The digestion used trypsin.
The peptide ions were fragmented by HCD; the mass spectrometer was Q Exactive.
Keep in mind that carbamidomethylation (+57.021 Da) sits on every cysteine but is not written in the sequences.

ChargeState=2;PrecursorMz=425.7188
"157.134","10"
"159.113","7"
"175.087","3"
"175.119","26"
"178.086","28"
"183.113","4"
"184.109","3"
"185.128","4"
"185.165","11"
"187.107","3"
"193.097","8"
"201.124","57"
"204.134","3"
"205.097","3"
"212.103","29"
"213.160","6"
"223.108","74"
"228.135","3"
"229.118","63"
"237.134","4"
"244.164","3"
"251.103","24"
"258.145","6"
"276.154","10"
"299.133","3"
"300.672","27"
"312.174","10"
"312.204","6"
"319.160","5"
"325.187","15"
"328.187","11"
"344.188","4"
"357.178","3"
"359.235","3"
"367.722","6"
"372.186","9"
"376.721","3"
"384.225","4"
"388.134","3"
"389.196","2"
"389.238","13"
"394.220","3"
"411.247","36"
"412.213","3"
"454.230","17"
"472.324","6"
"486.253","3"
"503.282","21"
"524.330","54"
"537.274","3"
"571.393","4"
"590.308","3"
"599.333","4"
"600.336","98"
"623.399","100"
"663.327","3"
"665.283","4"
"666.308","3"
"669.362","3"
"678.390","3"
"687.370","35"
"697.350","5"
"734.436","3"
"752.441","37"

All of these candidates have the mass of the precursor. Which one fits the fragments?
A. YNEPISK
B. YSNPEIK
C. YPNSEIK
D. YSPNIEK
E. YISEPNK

Answer: D

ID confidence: near certain, 98%
Matched peaks:
223.108	a2
251.103	b2
258.145	y2-H2O
276.154	y2
299.133	internal-SPN
300.672	y5++
325.187	internal-PNI
344.188	y6++
357.178	internal-NIE
389.238	y3
454.230	internal-PNIE
486.253	y4-NH3
503.282	y4
600.336	y5
669.362	y6-H2O
687.370	y6